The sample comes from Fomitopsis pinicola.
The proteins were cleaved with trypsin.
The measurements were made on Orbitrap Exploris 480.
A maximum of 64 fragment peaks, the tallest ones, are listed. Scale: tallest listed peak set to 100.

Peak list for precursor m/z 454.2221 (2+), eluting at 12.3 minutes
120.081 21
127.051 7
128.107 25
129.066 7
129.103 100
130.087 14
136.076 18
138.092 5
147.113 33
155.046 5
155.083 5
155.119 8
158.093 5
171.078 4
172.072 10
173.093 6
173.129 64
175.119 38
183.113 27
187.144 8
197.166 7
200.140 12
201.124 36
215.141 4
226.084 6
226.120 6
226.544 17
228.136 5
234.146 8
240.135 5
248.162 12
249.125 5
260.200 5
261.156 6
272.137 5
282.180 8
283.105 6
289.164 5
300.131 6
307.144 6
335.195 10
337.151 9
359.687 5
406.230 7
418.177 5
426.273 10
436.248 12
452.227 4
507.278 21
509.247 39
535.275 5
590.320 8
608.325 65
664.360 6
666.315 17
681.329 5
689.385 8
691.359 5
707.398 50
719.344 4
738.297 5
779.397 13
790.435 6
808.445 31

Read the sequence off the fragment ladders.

The precursor's neutral mass is 906.430 Da, given m/z 454.2221 and charge 2+.

y series, read from the C-terminus, starting from water plus a proton (19.018):
y1 175.119: +156.101 = R
y2 289.164: +114.045 = N
y3 452.227: +163.063 = Y
y4 509.247: +57.020 = G
The last y ion falls 398.19 short of MH+, which corresponds to residues not identified by this step

b ions read from the N-terminal end; the starting point is a proton (1.007):
b2 172.072: +171.065 = a gap (could be G + N, in either order)
b3 300.131: +128.059 = Q

b 300.131 plus y 509.247 differs from the neutral mass plus two protons by 99.07 = V

Sequence with mass gaps: <gap 171.065>QVGYNR.

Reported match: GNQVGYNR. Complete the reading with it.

171.065: GN, 171.064 by calculation
Whole peptide: calculated 906.431 Da, measured 906.430.

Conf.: 0.99
Fragment assignments: {"y4": 509.247, "y1": 175.119, "Imm-Y": 136.076, "b2": 172.072, "b3": 300.131, "b3-NH3": 283.105, "b2-NH3": 155.046, "a3": 272.137, "y1-NH3": 158.093, "y2": 289.164, "y6-NH3": 719.344, "y3": 452.227}